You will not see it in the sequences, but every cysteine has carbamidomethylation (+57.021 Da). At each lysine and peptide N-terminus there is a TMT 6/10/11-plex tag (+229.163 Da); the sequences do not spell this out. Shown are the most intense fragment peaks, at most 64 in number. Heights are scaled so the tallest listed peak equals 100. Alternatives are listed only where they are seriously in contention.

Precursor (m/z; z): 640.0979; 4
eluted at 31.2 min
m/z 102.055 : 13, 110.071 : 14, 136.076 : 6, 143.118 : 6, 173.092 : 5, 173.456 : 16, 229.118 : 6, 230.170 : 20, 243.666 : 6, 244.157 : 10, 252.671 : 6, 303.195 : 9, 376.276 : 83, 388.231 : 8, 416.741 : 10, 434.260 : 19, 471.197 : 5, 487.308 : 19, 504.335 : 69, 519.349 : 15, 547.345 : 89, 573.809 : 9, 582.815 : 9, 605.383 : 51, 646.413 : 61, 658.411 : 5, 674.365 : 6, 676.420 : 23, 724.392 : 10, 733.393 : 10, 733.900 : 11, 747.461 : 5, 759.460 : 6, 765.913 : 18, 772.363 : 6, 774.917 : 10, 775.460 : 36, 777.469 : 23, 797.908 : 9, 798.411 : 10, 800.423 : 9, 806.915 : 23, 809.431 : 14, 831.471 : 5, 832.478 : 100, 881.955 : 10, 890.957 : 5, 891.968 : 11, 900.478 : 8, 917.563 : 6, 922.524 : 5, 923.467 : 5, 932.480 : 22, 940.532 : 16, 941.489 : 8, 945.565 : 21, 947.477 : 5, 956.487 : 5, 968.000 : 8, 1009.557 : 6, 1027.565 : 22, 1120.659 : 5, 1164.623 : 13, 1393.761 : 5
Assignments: 102.055 immonium E | 110.071 immonium H | 136.076 immonium Y | 173.092 int(TA) | 229.118 int(VE) | 230.170 whole tag | 244.157 y2-NH3++ | 252.671 y2++ | 303.195 y3++ | 376.276 y1 | 434.260 b2 | 487.308 y2-NH3 | 504.335 y2 | 519.349 a3 | 547.345 b3 | 573.809 y8-H2O++ | 582.815 y8++ | 605.383 y3 | 646.413 b4 | 658.411 y4-H2O | 674.365 y10-NH3++ | 676.420 y4 | 724.392 y11-H2O++ | 733.393 y11++ | 733.900 y11++ iso1 | 747.461 a5 | 759.460 y5-H2O | 765.913 b12++ | 774.917 y12-CH4SO++ | 775.460 b5 | 777.469 y5 | 797.908 y12-H2O++ | 798.411 y12-H2O++ iso1 | 800.423 b13-H2O++ | 806.915 y12++ | 809.431 b13++ | 832.478 b6 | 881.955 b14-H2O++ | 890.957 b14++ | 891.968 y14++ | 917.563 a7 | 922.524 y6-H2O | 932.480 b15-H2O++ | 940.532 y6 | 941.489 b15++ | 945.565 b7 | 947.477 y15-H2O++ | 956.487 y15++ | 968.000 b16-H2O++ | 1009.557 y7-H2O | 1027.565 y7 | 1164.623 y8 | 1393.761 b11
Candidate sequences:
1. FGIVEGLM(ox)TTVHSYTATQK, near certain, 99%
Modifications: oxidation on M8
Molecular formula: C109[13C]8H187N25[15N]2O34S
Monoisotopic mass: 2556.3664 Da
Intensity explained: 93%
Source protein: Glyceraldehyde-3-phosphate dehydrogenase, testis-specific (GAPDHS, O14556)
Protein positions: 240-258
Species: Homo sapiens
Residues the ladder does not order: F1-G2, T9-V11

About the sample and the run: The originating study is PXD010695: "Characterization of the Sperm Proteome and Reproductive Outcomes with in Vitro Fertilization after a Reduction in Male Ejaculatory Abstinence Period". Taxonomy: Homo sapiens. Sperm proteins digested with trypsin; label-free LC-MS/MS proteomics and analysis of lysine modifications (trimethyl, butyryl, propionyl, malonyl). Sample details: material: sperm from semen; clinical group: normal. Proteins were subjected to digestion with trypsin. Measured on Orbitrap Fusion (HCD).